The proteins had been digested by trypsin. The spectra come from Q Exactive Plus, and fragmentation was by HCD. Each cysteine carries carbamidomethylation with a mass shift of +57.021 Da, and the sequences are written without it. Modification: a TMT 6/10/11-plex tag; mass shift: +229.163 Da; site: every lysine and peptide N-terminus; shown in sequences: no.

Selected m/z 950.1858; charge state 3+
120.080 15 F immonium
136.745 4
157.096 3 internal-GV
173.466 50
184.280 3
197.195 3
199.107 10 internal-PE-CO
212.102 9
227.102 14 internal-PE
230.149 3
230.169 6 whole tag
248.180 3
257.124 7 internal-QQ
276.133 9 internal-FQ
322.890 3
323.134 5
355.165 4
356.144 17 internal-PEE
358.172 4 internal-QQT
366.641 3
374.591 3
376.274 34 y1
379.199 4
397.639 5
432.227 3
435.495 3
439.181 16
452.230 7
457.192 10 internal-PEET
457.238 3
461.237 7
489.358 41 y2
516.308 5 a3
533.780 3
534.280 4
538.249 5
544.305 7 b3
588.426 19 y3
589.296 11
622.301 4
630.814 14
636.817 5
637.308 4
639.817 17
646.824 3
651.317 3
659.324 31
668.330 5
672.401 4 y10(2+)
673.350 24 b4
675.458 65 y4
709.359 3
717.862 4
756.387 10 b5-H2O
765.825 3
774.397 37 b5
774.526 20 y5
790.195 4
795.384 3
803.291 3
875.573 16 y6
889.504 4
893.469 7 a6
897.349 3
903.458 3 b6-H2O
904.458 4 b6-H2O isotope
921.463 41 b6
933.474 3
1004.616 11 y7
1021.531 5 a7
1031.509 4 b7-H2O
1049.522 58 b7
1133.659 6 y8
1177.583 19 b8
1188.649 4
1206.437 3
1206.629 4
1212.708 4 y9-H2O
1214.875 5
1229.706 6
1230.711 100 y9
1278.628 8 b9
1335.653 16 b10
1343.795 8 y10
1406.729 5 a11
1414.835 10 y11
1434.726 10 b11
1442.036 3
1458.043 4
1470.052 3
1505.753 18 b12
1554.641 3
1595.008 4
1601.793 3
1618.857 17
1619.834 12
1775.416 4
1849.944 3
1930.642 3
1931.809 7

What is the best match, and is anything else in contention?
AGWETFQQTGVALPEETVSVLK - 0.99